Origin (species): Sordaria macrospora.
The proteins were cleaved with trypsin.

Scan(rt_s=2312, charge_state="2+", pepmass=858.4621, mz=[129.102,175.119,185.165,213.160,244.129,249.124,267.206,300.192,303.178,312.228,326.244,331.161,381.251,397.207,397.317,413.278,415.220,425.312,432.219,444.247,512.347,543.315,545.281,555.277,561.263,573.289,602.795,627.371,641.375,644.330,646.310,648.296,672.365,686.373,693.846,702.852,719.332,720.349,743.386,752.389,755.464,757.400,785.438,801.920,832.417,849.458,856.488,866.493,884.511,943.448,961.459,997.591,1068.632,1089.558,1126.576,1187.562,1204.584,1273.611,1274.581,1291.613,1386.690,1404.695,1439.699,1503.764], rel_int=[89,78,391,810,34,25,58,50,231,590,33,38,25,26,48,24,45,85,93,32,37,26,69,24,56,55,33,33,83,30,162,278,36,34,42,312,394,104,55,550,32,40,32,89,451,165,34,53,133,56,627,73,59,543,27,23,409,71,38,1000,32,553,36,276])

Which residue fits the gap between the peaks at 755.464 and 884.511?
They sit 129.047 apart, and that matches glutamate (E) (residue mass 129.043).

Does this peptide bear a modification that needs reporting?
No.

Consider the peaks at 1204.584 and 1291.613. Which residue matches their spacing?
It works out to 87.029, which fits serine (S) (residue mass 87.032).

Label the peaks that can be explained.
| m/z | ion |
|---|---|
| 175.119 | y1 +R |
| 303.178 | y2 +Q |
| 432.219 | y3 +E |
| 561.263 | y4 +E |
| 648.296 | y5 +S |
| 719.332 | y6 +A |
| 832.417 | y7 +L |
| 961.459 | y8 +E |
| 1089.558 | y9 +K |
| 545.281 | y9++ |
| 1204.584 | y10 +D |
| 602.795 | y10++ |
| 1291.613 | y11 +S |
| 646.310 | y11++ |
| 1404.695 | y12 +L |
| 702.852 | y12++ |
| 1503.764 | y13 +V |
| 752.389 | y13++ |
| 801.920 | y14++ +V |
| 213.160 | b2 +LV |
| 312.228 | b3 +V |
| 425.312 | b4 +L |
| 512.347 | b5 +S |
| 627.371 | b6 +D |
| 755.464 | b7 +K |
| 884.511 | b8 +E |
| 997.591 | b9 +L |
| 1068.632 | b10 +A |
| 943.448 | y8-H2O |
| 1187.562 | y10-NH3 |
| 1273.611 | y11-H2O |
| 1274.581 | y11-NH3 |
| 1386.690 | y12-H2O |
| 693.846 | y12-H2O++ |
| 743.386 | y13-H2O++ |
| 866.493 | b8-H2O |
| 185.165 | a2 |
| 397.317 | a4 |
| 849.458 | parent-H2O++ |
| 244.129 | int(DK) |
| 300.192 | int(VLS) |
| 331.161 | int(SDK) |
| 415.220 | int(VLSD) |
| 444.247 | int(LSDK) |

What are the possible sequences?
LVVLSDKELASEEQR
Reliability: 0.99

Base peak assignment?
m/z 1291.613 is assigned as y11, that is, the last 11 residues (SDKELASEEQR), charge 1+.